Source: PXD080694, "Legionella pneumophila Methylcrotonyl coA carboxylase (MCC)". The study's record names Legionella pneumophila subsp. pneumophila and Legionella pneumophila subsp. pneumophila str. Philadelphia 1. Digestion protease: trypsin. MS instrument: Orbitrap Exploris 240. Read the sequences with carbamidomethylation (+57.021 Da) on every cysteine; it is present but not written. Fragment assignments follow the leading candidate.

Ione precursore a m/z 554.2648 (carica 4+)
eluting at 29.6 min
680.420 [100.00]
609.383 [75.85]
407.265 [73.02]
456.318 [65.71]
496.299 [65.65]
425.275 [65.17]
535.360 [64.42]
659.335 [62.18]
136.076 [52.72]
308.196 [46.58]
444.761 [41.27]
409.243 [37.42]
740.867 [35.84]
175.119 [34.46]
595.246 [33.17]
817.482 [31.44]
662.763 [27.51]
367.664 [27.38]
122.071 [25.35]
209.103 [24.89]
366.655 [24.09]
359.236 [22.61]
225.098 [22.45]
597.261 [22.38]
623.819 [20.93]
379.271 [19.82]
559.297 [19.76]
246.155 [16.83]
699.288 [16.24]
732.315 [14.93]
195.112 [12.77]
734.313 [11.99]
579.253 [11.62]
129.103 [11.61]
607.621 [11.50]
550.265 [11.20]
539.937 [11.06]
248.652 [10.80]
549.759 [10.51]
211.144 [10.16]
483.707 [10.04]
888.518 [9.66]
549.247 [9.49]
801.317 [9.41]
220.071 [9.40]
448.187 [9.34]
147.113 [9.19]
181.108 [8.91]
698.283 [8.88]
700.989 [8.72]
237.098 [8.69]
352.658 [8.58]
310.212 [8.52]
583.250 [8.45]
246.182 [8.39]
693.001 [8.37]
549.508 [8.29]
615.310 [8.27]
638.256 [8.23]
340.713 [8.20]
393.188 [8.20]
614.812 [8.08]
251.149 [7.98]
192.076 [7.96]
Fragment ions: none
Top candidate: unknown
Observed mass: 2213.030 Da